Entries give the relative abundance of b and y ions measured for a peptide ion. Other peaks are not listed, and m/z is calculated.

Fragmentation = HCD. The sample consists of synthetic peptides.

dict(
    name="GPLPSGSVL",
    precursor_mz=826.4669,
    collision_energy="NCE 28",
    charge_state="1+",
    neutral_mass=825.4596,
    mass=np.array([155.0815, 231.1703, 268.1656, 365.2183, 375.2238, 452.2504, 462.2558, 509.2718, 559.3086, 596.3038, 672.3926, 695.3723, 769.4454]),
    y=np.array([3, 1, 3, 2, 1, 4, 1, 5, 100, 7, 4, 15, 1]),
    label=["b2", "y2", "b3", "b4", "y4", "b5", "y5", "b6", "y6", "b7", "y7", "b8", "y8"]
)

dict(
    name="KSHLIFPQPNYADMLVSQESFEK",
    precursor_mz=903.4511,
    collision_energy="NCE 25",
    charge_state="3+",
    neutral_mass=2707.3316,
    mass=np.array([147.1128, 276.1554, 476.2742, 510.2558, 579.3613, 581.8220, 639.2985, 663.3537, 698.8723, 726.4297, 756.3857, 767.3570, 821.9059, 854.3890, 878.4480, 879.4062, 927.9822, 951.5411, 953.4575, 991.9619, 1035.5275, 1065.4961, 1066.5415, 1100.0488, 1197.5820, 1312.6089, 1383.6461, 1546.7094]),
    y=np.array([14, 9, 21, 12, 30, 14, 12, 34, 34, 39, 22, 11, 45, 90, 100, 37, 61, 46, 78, 13, 12, 36, 38, 11, 23, 37, 28, 13]),
    label=["y1", "y2", "b8++", "y4", "b5", "b10++", "y5", "b11++", "b12++", "b6", "b13++", "y6", "b14++", "y7", "b15++", "y15++", "b16++", "b8", "y8", "y17++", "b18++", "y18++", "y9", "b19++", "y10", "y11", "y12", "y13"]
)

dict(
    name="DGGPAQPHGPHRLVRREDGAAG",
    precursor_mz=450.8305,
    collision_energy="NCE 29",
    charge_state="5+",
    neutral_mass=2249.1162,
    mass=np.array([147.0764, 173.0557, 230.0771, 275.1350, 327.1299, 398.1670, 446.2446, 478.5955, 497.6027, 522.2833, 543.2890, 575.6399, 600.3338, 618.3261, 642.0051, 674.3561, 745.9004, 814.4298, 862.9562]),
    y=np.array([2, 16, 4, 1, 1, 1, 1, 2, 8, 1, 8, 100, 1, 20, 43, 7, 2, 1, 1]),
    label=["y2", "b2", "b3", "y4", "b4", "b5", "y12+++", "y13+++", "y14+++", "y10++", "y15+++", "y16+++", "y11++", "y17+++", "y18+++", "y19+++", "y14++", "y15++", "y16++"]
)

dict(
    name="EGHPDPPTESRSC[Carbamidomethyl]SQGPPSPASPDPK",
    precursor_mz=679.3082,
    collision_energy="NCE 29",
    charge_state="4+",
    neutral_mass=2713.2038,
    mass=np.array([147.1128, 187.0713, 244.1656, 324.1302, 356.1872, 448.2296, 456.2453, 496.7560, 525.2667, 536.2100, 543.2773, 555.9022, 574.9094, 607.2603, 614.3144, 639.6113, 662.3058, 668.6219, 711.3672, 725.8044, 769.3204, 798.3992, 824.3558, 833.3497, 861.8605, 895.4520, 910.3868, 992.5048, 1002.4293]),
    y=np.array([5, 2, 71, 7, 11, 2, 9, 16, 3, 12, 6, 3, 11, 3, 4, 5, 7, 7, 49, 5, 7, 9, 5, 14, 100, 41, 4, 4, 10]),
    label=["y1", "b2", "y2", "b3", "y7++", "y9++", "y4", "y10++", "y11++", "b5", "y5", "b15+++", "b16+++", "b17+++", "y6", "b18+++", "y19+++", "b19+++", "y7", "b13++", "b14++", "y8", "b24+++", "b15++", "b16++", "y9", "b17++", "y10", "b19++"]
)

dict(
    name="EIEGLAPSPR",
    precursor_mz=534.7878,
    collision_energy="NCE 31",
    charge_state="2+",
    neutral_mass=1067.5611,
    mass=np.array([175.1190, 243.1339, 264.1505, 272.1717, 359.2037, 372.1765, 429.1980, 456.2565, 527.2936, 542.2820, 640.3777, 697.3992, 826.4418, 939.5258]),
    y=np.array([2, 16, 3, 4, 4, 2, 6, 100, 83, 2, 15, 63, 76, 1]),
    label=["y1", "b2", "y5++", "y2", "y3", "b3", "b4", "y4", "y5", "b5", "y6", "y7", "y8", "y9"]
)

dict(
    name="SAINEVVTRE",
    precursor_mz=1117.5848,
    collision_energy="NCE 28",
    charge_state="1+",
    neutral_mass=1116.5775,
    mass=np.array([304.1616, 386.2034, 405.2092, 504.2776, 515.2460, 603.3461, 614.3144, 713.3828, 732.3887, 814.4305, 846.4316, 959.5156, 970.5316]),
    y=np.array([17, 9, 21, 19, 66, 100, 61, 37, 14, 11, 8, 9, 98]),
    label=["y2", "b4", "y3", "y4", "b5", "y5", "b6", "b7", "y6", "b8", "y7", "y8", "b9"]
)

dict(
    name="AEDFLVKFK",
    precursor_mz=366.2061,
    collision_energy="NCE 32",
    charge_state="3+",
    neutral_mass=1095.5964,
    mass=np.array([147.1128, 201.0870, 294.1812, 316.1139, 317.7180, 391.2522, 422.2762, 448.7657, 521.3446, 634.4286, 781.4971, 896.5240]),
    y=np.array([67, 15, 100, 13, 4, 6, 50, 3, 53, 36, 8, 3]),
    label=["y1", "b2", "y2", "b3", "y5++", "y6++", "y3", "y7++", "y4", "y5", "y6", "y7"]
)

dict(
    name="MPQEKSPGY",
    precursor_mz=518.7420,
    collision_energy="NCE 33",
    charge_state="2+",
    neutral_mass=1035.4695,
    mass=np.array([182.0812, 229.1005, 239.1026, 336.1554, 351.1680, 357.1591, 399.6944, 404.6954, 423.1874, 428.2051, 453.2218, 486.2017, 551.2824, 614.2966, 680.3250, 701.3287, 808.3835, 855.4029, 905.4363]),
    y=np.array([9, 3, 3, 24, 1, 3, 1, 1, 9, 2, 100, 3, 7, 2, 15, 4, 12, 1, 13]),
    label=["y1", "b2", "y2", "y3", "b6++", "b3", "b7++", "y7++", "y4", "b8++", "y8++", "b4", "y5", "b5", "y6", "b6", "y7", "b8", "y8"]
)

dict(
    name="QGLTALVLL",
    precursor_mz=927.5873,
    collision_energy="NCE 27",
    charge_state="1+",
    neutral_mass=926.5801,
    mass=np.array([186.0873, 245.1860, 299.1714, 344.2544, 400.2191, 457.3384, 471.2562, 528.3755, 584.3402, 629.4232, 683.4086, 796.4927]),
    y=np.array([4, 6, 23, 2, 16, 2, 40, 2, 79, 2, 100, 37]),
    label=["b2", "y2", "b3", "y3", "b4", "y4", "b5", "y5", "b6", "y6", "b7", "b8"]
)